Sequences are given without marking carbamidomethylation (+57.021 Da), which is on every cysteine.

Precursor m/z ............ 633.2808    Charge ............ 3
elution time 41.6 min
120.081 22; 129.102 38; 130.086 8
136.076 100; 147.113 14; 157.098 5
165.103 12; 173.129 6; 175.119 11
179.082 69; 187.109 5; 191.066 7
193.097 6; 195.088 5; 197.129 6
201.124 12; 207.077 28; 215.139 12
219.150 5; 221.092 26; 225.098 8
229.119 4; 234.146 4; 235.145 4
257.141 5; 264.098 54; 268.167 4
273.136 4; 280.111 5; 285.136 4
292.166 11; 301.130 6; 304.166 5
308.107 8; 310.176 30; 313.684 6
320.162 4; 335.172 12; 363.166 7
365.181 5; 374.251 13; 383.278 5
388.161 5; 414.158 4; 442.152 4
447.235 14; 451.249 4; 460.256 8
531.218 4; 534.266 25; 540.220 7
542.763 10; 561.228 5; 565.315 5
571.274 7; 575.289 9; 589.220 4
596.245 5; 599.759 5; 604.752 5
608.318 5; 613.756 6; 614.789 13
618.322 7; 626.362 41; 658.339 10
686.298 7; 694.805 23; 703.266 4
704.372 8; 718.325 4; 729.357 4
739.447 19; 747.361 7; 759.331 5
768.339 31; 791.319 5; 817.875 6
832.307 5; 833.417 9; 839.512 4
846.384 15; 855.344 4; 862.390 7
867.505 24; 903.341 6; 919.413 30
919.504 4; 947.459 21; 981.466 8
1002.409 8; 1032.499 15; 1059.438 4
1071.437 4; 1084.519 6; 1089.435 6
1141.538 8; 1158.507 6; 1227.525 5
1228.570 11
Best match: [Carbamyl]-YGVFCSGHNEAVSHYK (confident, 99%)
Monoisotopic mass: 1896.8213 Da | Precursor mass error: -0.4 ppm | Explained intensity: 59% | Source protein: Rho guanine nucleotide exchange factor 18 (ARHGEF18, Q6ZSZ5) | Taxon: Homo sapiens | Precursor neutral mass: 1896.821 Da | Stretches of unproven order: A11-V12
Peaks accounted for: y1 at 147.11; y2 at 310.18; y3 at 447.24; y4 at 534.27; y6 at 704.37; y7 at 833.42; y8 at 947.46; y9 at 1084.52; y9++ at 542.76; y10 at 1141.54; y10++ at 571.27; y11 at 1228.57; y11++ at 614.79; y12++ at 694.81; y13++ at 768.34; y14++ at 817.88; y15++ at 846.38; b1 at 207.08; b2 at 264.10; b3 at 363.17; y1-H2O at 129.10; y1-NH3 at 130.09; y2-H2O at 292.17; y12-NH3++ at 686.30; y13-H2O++ at 759.33; b10-NH3++ at 589.22; a1 at 179.08; a3 at 335.17; internal GV at 157.10; internal VS at 187.11; internal GH at 195.09; internal SH at 225.10; internal HY-CO at 273.14; internal FC-CO at 280.11; internal HY at 301.13; internal GVF at 304.17; internal FC at 308.11; internal SHY at 388.16; internal CSGH at 442.15; immonium F at 120.08; immonium Y at 136.08

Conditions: In terms of species, the sample is from Homo sapiens. Sample conditions: clinical group: histologically normal; time: adult; material: CD4+ T cells; extract: basic reversed-phase peptide fractionation; method: basic reversed-phase fractionation, LTQ Orbitrap Elite; fraction: 06. The enzyme used for digestion was trypsin. Note that fragmentation was by HCD.